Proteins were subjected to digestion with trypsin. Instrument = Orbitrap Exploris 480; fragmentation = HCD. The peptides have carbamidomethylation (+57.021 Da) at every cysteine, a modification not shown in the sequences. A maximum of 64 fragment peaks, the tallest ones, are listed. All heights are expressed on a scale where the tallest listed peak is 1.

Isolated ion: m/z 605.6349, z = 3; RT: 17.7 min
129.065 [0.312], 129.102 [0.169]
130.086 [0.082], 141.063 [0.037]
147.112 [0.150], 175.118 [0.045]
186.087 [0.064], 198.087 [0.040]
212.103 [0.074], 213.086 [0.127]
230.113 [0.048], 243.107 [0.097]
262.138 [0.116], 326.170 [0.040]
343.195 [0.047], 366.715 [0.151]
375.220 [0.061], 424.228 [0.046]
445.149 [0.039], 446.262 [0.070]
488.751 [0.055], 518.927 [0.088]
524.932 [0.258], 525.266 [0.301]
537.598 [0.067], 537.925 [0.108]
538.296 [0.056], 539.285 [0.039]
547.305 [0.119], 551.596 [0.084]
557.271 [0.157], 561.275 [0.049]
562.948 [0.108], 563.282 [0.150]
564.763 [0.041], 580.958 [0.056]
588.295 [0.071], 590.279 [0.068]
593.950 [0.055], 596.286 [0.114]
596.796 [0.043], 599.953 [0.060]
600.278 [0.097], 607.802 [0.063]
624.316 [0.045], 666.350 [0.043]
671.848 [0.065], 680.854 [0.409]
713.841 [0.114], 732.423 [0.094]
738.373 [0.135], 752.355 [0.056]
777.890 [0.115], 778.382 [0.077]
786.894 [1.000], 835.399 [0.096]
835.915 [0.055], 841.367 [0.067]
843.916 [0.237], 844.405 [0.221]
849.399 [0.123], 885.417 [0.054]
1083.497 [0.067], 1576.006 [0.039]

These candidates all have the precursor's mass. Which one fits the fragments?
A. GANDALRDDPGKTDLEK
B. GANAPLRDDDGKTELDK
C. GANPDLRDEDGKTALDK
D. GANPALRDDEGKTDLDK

Answer: C (GANPDLRDEDGKTALDK). Number of matched b and y ions: 6 for A, 7 for B, 16 for C and 8 for D.

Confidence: secure, 99%
Annotated peaks:
- b2, 129.065
- y1-H2O, 129.102
- y1-NH3, 130.086
- y1, 147.112
- internal AN, 186.087
- internal NP, 212.103
- internal PD, 213.086
- b3, 243.107
- y2, 262.138
- internal PDL, 326.170
- y7 2+, 366.715
- y3, 375.220
- y8 2+, 424.228
- y4, 446.262
- y9 2+, 488.751
- y14 3+, 524.932
- y14 3+ isotope, 525.266
- y5, 547.305
- y15 3+, 562.948
- y15 3+ isotope, 563.282
- parent-NH3 3+, 599.953
- y11 2+, 624.316
- y12-H2O 2+, 671.848
- y12 2+, 680.854
- y7, 732.423
- y13 2+, 738.373
- y14-H2O 2+, 777.890
- y14-NH3 2+, 778.382
- y14 2+, 786.894
- y15-NH3 2+, 835.399
- y15 2+, 843.916